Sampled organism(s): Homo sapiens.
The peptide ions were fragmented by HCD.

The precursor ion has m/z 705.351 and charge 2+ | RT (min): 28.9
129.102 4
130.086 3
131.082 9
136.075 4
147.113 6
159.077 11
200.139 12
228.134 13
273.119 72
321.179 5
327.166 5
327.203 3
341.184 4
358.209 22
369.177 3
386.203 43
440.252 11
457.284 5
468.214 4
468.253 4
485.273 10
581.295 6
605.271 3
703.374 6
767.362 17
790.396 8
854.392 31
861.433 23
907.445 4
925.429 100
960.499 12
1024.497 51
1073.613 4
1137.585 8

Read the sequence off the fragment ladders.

For precursor m/z 705.351 and charge 2+: neutral mass 1408.687 Da.

Start at 19.018 (water plus a proton) and follow the y series from the C-terminus:
y1 147.113: +128.095 = K
y3 321.179: +174.066 = a mass that would fit S + S
y4 468.214: +147.035 = M(+15.99)
y5 581.295: +113.081 = L/I
y 767.362: +186.067 = possibly W, or A + D, or E + G
y 854.392: +87.030 = S
y 925.429: +71.037 = A
y 1024.497: +99.068 = V
y 1137.585: +113.088 = L/I
Beyond the last y ion, up to the whole peptide (MH+): 272.11 = an unassigned stretch

Series: b; read from: N-terminus; start: a proton (1.007):
b2 159.077: +158.070 = possibly A + S, or G + T
b3 273.119: +114.042 = N
b4 386.203: +113.084 = L/I
b5 485.273: +99.070 = V

These steps get as far as <158.070>NLVAS<186.067>LM[+15.9949]<174.066>K, leaving the gaps open. Leu and Ile weigh the same, so both are written L.

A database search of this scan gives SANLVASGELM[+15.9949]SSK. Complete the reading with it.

SA weighs 158.069, for the gap of 158.070.
GE weighs 186.064, for the gap of 186.067.
SS weighs 174.064, for the gap of 174.066.
Calculated mass 1408.687 Da; observed 1408.687 Da.

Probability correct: 0.99
Annotation: 129.10 [y1-H2O]; 130.09 [y1-NH3]; 131.08 [a2]; 147.11 [y1]; 159.08 [b2]; 200.14 [internal NL-CO]; 228.13 [internal NL]; 273.12 [b3]; 321.18 [y3]; 327.20 [internal NLV]; 358.21 [a4]; 369.18 [b4-NH3]; 386.20 [b4]; 468.21 [y4]; 485.27 [b5]; 581.30 [y5]; 767.36 [y7]; 790.40 [y8-CH4SO]; 854.39 [y8]; 861.43 [y9-CH4SO]; 925.43 [y9]; 960.50 [y10-CH4SO]; 1024.50 [y10]; 1137.59 [y11]